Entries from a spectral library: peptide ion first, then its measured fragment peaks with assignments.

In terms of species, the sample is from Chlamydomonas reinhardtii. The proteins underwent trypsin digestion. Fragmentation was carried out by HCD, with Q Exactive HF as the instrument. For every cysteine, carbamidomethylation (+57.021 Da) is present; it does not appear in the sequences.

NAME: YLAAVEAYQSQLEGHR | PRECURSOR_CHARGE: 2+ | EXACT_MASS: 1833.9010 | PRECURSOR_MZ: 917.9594
idx        M/Z        rel_int    ion
1          129.102    11
2          136.076    100        Y immonium
3          143.117    13
4          147.112    11
5          157.133    9          internal LA-CO
6          169.097    18
7          175.119    60         y1
8          185.128    13         internal LA
9          195.087    8          internal GH
10         201.087    9          internal EA
11         201.123    17         internal VE-CO
12         229.118    19         internal VE
13         240.133    9
14         242.149    18         internal QL
15         249.160    72         a2
16         256.165    14         internal LAA
17         259.092    13
18         277.155    71         b2
19         300.155    13         internal AVE
20         330.129    12
21         332.158    11
22         348.192    61         b3
23         369.199    33         y3
24         371.192    9          internal QLE
25         388.218    9
26         391.233    9          a4
27         419.227    19         b4
28         498.240    9          y4
29         611.323    11         y5
30         706.378    14
31         826.422    28         y7
32         900.434    14
33         901.425    16
34         954.469    20         y8
35         1117.533   29         y9
36         1188.574   34         y10
37         1317.616   39         y11
38         1416.681   17         y12
39         1487.711   12         y13
40         1558.749   15         y14
$$$$
Reliability: 99%

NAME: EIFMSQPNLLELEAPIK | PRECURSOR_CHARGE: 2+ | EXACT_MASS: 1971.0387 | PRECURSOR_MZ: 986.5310
idx        M/Z        rel_int    ion
1          136.075    13
2          147.113    26         y1
3          158.093    7
4          169.097    8          internal AP
5          175.119    24
6          183.149    23         internal PI-CO
7          184.107    7          internal PN-CO
8          197.128    16
9          201.123    8
10         203.118    18
11         211.144    16         internal PI
12         212.103    36         internal PN
13         213.159    8
14         215.139    100        a2
15         216.098    9          internal SQ
16         219.081    9          internal MS
17         225.123    15         b2-H2O
18         243.134    93         b2
19         251.121    37         internal FM-CO
20         260.197    11         y2
21         279.116    18         internal FM
22         323.134    8
23         325.187    40         internal PNL
24         343.234    18
25         348.136    8
26         357.249    41         y3
27         372.191    18         b3-H2O
28         390.202    28         b3
29         408.225    9
30         428.286    20         y4
31         436.218    11
32         538.261    11
33         549.303    7
34         557.332    10         y5
35         567.313    21         internal PNLLE
36         670.418    13         y6
37         799.452    13         y7
38         809.439    7
39         912.541    8          y8
40         1236.711   29         y11
$$$$
Reliability: 99%